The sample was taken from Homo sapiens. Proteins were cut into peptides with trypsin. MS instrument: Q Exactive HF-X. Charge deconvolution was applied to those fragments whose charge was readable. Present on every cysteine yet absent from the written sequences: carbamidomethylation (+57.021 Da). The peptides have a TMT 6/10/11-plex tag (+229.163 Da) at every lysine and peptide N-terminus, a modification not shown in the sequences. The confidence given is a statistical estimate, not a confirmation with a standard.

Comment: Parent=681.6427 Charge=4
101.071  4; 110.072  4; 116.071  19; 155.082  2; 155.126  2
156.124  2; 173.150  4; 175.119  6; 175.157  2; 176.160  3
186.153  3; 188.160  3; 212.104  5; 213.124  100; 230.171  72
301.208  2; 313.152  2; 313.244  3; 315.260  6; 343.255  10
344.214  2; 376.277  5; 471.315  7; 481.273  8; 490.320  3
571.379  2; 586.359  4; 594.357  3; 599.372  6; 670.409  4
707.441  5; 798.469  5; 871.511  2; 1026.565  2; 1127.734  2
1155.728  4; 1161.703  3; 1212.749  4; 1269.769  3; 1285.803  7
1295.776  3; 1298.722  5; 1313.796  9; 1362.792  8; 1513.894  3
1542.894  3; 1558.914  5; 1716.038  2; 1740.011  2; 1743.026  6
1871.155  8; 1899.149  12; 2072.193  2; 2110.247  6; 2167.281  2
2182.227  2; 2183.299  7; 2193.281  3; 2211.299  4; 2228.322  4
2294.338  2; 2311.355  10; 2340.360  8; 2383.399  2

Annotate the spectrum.
m/z 116.07: y1 +P
m/z 213.12: y2 +P
m/z 343.26: b1 +L
m/z 471.32: b2 +Q
m/z 599.37: b3 +Q
m/z 670.41: b4 +A
m/z 798.47: b5 +Q
m/z 1155.73: b6 +K
m/z 1212.75: b7 +G
m/z 1313.80: b8 +T
m/z 1899.15: b11 +PMK
m/z 2110.25: b13 +PN
m/z 2211.30: b14 +T
m/z 1295.78: b8-H2O
m/z 2193.28: b14-H2O
m/z 315.26: a1
m/z 571.38: a3
m/z 1127.73: a6
m/z 1285.80: a8
m/z 1871.16: a11
m/z 2183.30: a14
m/z 212.10: internal PN
m/z 313.15: internal PNT
m/z 586.36: internal PMK
m/z 101.07: Imm-Q
m/z 230.17: tag ion

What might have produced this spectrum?
* LQQAQKGTPMKPNTQATPP (prob. 99%)

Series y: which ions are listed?
y1 and y2.

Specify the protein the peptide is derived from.
Intercellular adhesion molecule 1 (ICAM1, P05362), residues 514 to 532.

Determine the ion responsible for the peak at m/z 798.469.
m/z 798.469, ion b5, the first 5 residues (LQQAQ), charge 1+.